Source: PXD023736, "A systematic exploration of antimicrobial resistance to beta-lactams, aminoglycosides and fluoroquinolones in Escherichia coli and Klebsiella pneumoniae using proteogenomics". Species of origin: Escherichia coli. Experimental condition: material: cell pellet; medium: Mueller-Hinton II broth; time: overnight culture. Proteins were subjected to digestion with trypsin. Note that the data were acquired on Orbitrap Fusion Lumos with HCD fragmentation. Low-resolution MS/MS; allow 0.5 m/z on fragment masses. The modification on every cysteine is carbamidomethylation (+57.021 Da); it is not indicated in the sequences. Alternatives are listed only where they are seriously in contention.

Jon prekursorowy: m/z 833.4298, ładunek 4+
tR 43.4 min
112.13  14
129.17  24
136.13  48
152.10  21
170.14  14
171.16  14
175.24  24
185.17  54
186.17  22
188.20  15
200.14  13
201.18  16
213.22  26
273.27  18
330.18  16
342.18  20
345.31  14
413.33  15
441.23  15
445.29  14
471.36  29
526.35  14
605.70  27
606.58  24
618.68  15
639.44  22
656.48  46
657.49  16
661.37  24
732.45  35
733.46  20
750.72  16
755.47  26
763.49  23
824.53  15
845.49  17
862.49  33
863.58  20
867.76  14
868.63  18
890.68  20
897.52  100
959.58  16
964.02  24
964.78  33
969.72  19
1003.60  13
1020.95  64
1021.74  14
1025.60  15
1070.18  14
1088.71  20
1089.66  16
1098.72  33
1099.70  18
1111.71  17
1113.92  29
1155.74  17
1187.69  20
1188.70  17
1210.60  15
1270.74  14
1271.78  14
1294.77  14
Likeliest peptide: VLENAEGDRTTPSIIAYTQDGETLVGQPAKR at M+1
Probability correct: 0.60
Also possible: VLEN[Deamidated]AEGDRTTPSIIAYTQDGETLVGQPAKR (confidence 0.20)
Measured neutral mass: 3329.690 Da (M+1 peak)
Explained peaks (best match): 175.24 -> y1 | 471.36 -> y4 | 656.48 -> y6 | 755.47 -> y7 | 868.63 -> y8 | 969.72 -> y9 | 1098.72 -> y10 | 1155.74 -> y11 | 1270.74 -> y12 | 867.76 -> y16^2 | 213.22 -> b2 | 342.18 -> b3 | 185.17 -> a2 | 639.44 -> y6-17 or b6-17 | 136.13 -> Imm-Y | 657.49 -> y6 isotope | 1099.70 -> y10 isotope